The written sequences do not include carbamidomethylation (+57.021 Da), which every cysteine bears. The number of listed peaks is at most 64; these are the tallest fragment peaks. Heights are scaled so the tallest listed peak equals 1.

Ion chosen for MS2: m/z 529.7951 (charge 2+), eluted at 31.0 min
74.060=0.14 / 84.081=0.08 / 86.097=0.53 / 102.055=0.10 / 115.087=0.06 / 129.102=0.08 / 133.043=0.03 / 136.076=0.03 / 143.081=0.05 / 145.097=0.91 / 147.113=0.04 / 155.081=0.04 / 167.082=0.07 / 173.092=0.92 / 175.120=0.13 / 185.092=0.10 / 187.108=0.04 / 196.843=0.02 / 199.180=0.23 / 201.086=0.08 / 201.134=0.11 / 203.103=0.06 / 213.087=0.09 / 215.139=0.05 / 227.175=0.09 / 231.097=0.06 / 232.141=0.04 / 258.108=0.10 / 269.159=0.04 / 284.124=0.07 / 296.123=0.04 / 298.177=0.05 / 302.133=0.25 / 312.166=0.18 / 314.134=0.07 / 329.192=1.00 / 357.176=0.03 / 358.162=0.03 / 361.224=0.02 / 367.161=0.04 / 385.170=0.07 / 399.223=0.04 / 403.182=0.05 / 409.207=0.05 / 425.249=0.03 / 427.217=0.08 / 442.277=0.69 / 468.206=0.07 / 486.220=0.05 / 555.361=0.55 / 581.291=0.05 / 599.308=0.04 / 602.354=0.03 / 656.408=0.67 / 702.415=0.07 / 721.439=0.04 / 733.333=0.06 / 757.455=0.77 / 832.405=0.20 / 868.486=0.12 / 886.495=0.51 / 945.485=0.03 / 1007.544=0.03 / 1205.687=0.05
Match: TAETTLLPGR
Confidence in the match: 0.99
Competing matches: n/a
Modified residues: none | Elemental formula: C45H79N13O16 | Precursor mass error: -1.1 ppm | Explained intensity: 83% | Bond coverage: 8 of 9
Peak assignments:
  74.06 a1
  86.10 imm L/I
  102.06 imm E
  145.10 a2
  155.08 b2-H2O
  173.09 b2
  175.12 y1
  185.09 internal TT-H2O
  199.18 internal LL-CO
  201.09 internal AE
  203.10 internal TT
  213.09 internal ET-H2O
  215.14 internal TL
  227.18 internal LL
  231.10 internal ET
  232.14 y2
  284.12 b3-H2O
  302.13 b3
  312.17 y3-NH3
  329.19 y3
  385.17 b4-H2O
  403.18 b4
  425.25 y4-NH3
  442.28 y4
  486.22 b5-H2O
  555.36 y5
  599.31 b6-H2O
  656.41 y6
  757.46 y7
  868.49 y8-H2O
  886.50 y8

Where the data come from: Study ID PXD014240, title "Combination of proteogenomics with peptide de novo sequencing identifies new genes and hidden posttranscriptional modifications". Sample origin: Sordaria macrospora. The sample: strain: R19027 (wild type); genotype: wild type; genome: PRJNA391581; material: mycelium; time: 7 days; medium: BMM liquid medium; method: trypsin digestion, pH 8. The proteins had been digested by trypsin.